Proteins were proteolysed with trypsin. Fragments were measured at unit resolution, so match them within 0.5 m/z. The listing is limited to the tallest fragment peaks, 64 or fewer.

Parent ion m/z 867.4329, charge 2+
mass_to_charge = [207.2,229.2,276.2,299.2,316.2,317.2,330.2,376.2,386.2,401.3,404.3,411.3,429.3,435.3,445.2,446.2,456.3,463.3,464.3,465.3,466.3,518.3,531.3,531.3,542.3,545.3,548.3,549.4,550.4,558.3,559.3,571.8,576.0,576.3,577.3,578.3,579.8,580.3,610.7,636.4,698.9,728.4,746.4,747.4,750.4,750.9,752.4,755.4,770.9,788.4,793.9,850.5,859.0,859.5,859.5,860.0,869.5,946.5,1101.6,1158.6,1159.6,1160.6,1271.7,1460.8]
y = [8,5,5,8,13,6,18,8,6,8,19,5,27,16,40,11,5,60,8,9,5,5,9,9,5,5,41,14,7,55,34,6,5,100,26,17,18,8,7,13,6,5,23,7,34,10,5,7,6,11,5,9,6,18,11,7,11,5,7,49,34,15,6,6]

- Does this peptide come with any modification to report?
  None to report.

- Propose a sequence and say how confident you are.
  FSIDLPDSLENVQEK, probability 0.99

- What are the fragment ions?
  576.3 -> b5, 463.3 -> b4, 558.3 -> b5-H2O, 1158.6 -> y10, 548.3 -> a5, 445.2 -> b4-H2O, 1159.6 -> y10+i, 750.4 -> y13^2, 577.3 -> b5+i, 746.4 -> y6, 404.3 -> y3, 579.8 -> y10^2, 859.5 -> y7, 330.2 -> b3-H2O, 435.3 -> a4, 636.4 -> y11^2, 446.2 -> b4-H2O+i, 788.4 -> b7, 531.3 -> y9^2, 464.3 -> b4+i, 207.2 -> a2, 747.4 -> y6+i, 386.2 -> y3-H2O, 1271.7 -> y11, 793.9 -> y14^2, 946.5 -> y8, 276.2 -> y2, 728.4 -> y6-H2O

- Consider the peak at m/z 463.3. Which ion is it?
  The m/z 463.3 peak is b4, meaning the first 4 residues (FSID), charge 1+.

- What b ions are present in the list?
  b4, b5 and b7.

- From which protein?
  GTP-binding protein RHO1 (RHO1, P06780), residues 89 to 103.